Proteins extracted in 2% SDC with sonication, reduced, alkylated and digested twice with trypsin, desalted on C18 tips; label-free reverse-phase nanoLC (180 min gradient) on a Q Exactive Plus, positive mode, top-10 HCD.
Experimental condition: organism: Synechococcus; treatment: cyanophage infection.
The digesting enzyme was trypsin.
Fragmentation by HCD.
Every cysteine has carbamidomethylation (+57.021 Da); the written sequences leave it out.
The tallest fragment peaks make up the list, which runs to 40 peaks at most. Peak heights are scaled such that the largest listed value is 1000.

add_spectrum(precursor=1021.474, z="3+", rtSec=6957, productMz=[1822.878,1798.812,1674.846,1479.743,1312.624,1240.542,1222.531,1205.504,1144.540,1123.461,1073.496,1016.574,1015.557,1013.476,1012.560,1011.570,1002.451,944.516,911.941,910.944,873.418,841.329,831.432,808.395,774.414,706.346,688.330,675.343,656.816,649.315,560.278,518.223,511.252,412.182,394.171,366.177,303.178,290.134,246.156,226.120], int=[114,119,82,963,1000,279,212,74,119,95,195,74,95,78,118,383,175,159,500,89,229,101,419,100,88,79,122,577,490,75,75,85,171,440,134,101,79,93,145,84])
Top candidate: (ac)-TDSSPQSNPNAVPGAADVPAAAEGQQQEQR
Assignment confidence: 0.90
PTMs: acetylation on the N-terminus | Explained intensity: 53% | Bonds covered: 10 of 29 | Observed mass: 3061.400 Da | Residues whose order the peaks leave open: T1-V12, P13-D17, P19-A20, G24-Q25, Q27-E28, Q29-R30
Peak identities:
226.120: int. PQ
303.178: y2
412.182: int. PGAAD
511.252: int. PGAADV
560.278: y4
656.816: y12 2+
688.330: y5
706.346: y13 2+
841.329: b8-H2O
873.418: y7
911.941: y18 2+
1002.451: y8
1073.496: y9
1123.461: b11-H2O
1144.540: y10
1222.531: b12-H2O
1240.542: b12
1312.624: y12
1822.878: y18